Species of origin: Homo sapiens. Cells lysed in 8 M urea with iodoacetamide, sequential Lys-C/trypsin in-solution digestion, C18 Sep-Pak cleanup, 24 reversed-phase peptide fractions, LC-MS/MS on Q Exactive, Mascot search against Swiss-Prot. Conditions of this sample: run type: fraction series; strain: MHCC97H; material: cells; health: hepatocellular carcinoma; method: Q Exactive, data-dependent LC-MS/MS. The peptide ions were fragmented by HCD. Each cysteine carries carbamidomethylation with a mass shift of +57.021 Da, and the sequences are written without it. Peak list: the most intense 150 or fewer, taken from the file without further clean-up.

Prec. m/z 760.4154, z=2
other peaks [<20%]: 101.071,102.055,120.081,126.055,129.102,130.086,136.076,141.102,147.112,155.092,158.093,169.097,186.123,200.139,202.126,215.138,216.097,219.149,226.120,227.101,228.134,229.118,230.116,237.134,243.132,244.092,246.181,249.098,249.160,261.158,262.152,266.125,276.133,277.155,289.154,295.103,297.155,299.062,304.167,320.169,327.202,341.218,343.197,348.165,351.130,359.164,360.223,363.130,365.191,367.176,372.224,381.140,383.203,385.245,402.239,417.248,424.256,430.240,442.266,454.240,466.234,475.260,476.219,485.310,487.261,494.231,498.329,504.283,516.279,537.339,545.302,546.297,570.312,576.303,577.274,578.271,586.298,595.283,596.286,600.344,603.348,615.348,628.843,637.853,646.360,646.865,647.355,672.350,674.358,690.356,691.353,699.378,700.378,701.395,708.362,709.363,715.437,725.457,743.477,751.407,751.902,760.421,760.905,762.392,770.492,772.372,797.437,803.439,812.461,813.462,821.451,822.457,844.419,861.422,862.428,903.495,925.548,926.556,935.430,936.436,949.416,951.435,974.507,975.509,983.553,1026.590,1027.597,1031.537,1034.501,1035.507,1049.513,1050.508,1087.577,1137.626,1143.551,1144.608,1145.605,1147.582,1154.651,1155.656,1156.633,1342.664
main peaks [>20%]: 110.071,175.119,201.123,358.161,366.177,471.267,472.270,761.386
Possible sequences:
- EVHQTLILDPAQR	0.99
Modifications: none; Bonds covered: 9 of 12; From protein: YY1-associated protein 1 (YY1AP1, Q9H869); Location: 153-165
Fragment matches: y1 = 175.119, y4 = 471.267, y5 = 586.298, y6 = 699.378, y7 = 812.461, y8 = 925.548, y9 = 1026.590, y10 = 1154.651, y11^2+ = 646.360, b2 = 229.118, b3 = 366.177, b4 = 494.231, b5 = 595.283, b6 = 708.362, b7 = 821.451, y1-NH3 = 158.093, y4-NH3 = 454.240, y10-NH3 = 1137.626, b3-H2O = 348.165, b4-H2O = 476.219, b5-H2O = 577.274, b6-H2O = 690.356, b7-H2O = 803.439, b9-H2O^2+ = 516.279, a1 = 102.055, a2 = 201.123, prec-H2O^2+ = 751.407, prec-NH3^2+ = 751.902, internal PA-CO = 141.102, internal PA = 169.097, internal TL = 215.138, internal VH = 237.134, internal HQ = 266.125, internal PAQ = 297.155, internal QTL = 343.197, internal VHQ = 365.191, imm(Q) = 101.071, imm(H) = 110.071, a2 isotope = 202.126, b3 isotope = 367.176, y4 isotope = 472.270, b5 isotope = 596.286, y11^2+ isotope = 646.865, b6-H2O isotope = 691.353, y6 isotope = 700.378, b6 isotope = 709.363, y7 isotope = 813.462, b7 isotope = 822.457, y8 isotope = 926.556, y9 isotope = 1027.597, y10 isotope = 1155.656